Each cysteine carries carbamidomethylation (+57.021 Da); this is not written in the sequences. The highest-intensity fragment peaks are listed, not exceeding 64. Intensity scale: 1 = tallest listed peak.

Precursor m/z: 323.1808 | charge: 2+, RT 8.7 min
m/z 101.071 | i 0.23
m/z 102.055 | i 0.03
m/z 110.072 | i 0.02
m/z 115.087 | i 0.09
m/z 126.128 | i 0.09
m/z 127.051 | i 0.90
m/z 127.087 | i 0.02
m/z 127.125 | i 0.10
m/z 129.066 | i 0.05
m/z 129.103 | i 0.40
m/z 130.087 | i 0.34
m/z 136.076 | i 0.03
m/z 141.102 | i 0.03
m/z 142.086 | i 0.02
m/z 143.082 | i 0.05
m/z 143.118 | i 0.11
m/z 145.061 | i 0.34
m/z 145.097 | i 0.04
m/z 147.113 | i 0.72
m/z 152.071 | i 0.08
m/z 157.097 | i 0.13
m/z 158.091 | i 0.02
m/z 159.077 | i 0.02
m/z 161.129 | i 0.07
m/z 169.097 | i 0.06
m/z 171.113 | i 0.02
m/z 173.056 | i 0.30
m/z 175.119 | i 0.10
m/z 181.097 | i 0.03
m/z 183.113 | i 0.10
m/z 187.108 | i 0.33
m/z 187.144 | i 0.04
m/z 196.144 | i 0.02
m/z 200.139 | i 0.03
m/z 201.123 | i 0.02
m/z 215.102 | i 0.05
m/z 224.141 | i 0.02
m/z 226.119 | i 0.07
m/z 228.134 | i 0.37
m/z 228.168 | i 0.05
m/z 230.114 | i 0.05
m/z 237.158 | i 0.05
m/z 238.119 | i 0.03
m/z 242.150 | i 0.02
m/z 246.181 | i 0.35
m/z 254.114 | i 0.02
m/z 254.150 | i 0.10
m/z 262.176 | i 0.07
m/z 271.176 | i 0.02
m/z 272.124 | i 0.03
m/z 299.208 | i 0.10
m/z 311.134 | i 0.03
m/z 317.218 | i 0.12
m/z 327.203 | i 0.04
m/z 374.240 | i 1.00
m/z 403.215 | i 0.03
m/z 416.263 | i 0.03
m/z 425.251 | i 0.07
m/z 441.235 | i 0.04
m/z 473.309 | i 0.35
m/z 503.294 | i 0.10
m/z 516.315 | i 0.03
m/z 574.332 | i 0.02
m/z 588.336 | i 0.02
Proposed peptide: GDVGAVK (near certain)
Molecular formula: C27H48N8O10 | Intensity explained: 67% | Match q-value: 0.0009 | Measured neutral mass: 644.347 Da | Order not fixed by the main ion series: none
Peaks accounted for: int. GA-CO = 101.071 | int. GA = 129.066 | y1-H2O = 129.103 | y1-NH3 = 130.087 | int. AV-CO = 143.118 | a2 = 145.061 | y1 = 147.113 | int. VG = 157.097 | int. AV = 171.113 | b2 = 173.056 | int. DV-CO = 187.108 | int. DV = 215.102 | int. VGA = 228.134 | y5++ = 237.158 | y2 = 246.181 | b3-H2O = 254.114 | b3 = 272.124 | y3-H2O = 299.208 | b4-H2O = 311.134 | y3 = 317.218 | int. VGAV = 327.203 | y4 = 374.240 | y5 = 473.309 | y6 = 588.336

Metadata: The digesting enzyme was trypsin. Instrument: Q Exactive HF (fragmentation by HCD).